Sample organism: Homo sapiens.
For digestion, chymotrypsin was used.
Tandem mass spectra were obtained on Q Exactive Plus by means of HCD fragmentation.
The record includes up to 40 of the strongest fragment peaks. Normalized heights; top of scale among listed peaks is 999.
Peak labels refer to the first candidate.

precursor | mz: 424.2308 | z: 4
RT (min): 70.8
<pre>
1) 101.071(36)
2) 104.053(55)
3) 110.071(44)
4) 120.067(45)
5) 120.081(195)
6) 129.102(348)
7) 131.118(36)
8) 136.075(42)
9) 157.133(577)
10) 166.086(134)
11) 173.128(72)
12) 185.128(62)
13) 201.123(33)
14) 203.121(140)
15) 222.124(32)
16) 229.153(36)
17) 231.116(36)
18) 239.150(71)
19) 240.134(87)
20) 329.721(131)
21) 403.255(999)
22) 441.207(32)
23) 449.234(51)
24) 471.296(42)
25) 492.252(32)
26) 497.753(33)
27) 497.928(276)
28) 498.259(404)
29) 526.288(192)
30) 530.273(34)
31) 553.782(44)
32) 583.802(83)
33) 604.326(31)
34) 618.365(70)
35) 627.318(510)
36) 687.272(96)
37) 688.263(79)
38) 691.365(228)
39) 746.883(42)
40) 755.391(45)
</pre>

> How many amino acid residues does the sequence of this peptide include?
Number of residues: 14.

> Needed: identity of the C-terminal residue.
Phenylalanine (F)

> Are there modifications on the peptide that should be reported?
Negative.

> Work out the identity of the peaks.
166.086: y1 +F, 403.255: y6 2+, 526.288: y8 2+ +MD, 583.802: y9 2+ +D, 627.318: y10 2+ +S, 691.365: y11 2+ +K, 755.391: y12 2+ +Q, 185.128: b2 +AI, 746.883: y12-NH3 2+, 157.133: a2, 101.071: imm Q, 104.053: imm M, 120.081: imm F

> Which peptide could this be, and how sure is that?
AIQKSDMDLRRTLF
Probability: 99%
Other candidates: -

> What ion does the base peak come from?
m/z 403.255, ion y6 2+, the last 6 residues (LRRTLF), charge 2+.

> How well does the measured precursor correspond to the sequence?
Calculated m/z 424.2318 implies an error of -2.4 ppm.